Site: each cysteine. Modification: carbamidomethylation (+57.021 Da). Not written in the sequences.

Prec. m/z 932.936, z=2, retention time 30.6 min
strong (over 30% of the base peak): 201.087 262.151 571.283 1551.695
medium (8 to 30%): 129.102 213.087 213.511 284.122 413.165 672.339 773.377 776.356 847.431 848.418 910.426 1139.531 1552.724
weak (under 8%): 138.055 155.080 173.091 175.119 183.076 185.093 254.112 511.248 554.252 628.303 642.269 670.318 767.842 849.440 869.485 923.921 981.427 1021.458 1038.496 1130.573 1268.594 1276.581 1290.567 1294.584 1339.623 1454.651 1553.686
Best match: EALPDAETQHTTPPDSR, 99%
Mods: none | Chemical formula: C77H121N23O31 | Calculated monoisotopic mass: 1863.8599 Da | Measured neutral mass: 1863.857 Da | Stretches of unproven order: E1-A2, Q9-H10, P13-D15
Annotated peaks: 173.091 a2+, 175.119 y1+, 183.076 b2-H2O+, 185.093 internal-PD-CO, 201.087 b2+, 213.087 internal-PD, 262.151 y2+, 284.122 internal-PDA, 413.165 internal-PDAE, 554.252 y5-NH3+, 571.283 y5+, 642.269 internal-PDAETQ, 670.318 y12++, 672.339 y6+, 767.842 y14-NH3++, 773.377 y7+, 776.356 y14++, 923.921 p-H2O++, 1021.458 y9-NH3+, 1038.496 y9+, 1139.531 y10+, 1268.594 y11+, 1276.581 b12-H2O+, 1294.584 b12+, 1339.623 y12+, 1454.651 y13+, 1551.695 y14+

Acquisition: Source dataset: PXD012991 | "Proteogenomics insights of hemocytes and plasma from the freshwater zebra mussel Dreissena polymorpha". The sample under study is from Dreissena polymorpha. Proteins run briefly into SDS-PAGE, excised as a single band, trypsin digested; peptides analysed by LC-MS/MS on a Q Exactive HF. The proteins had been digested by trypsin.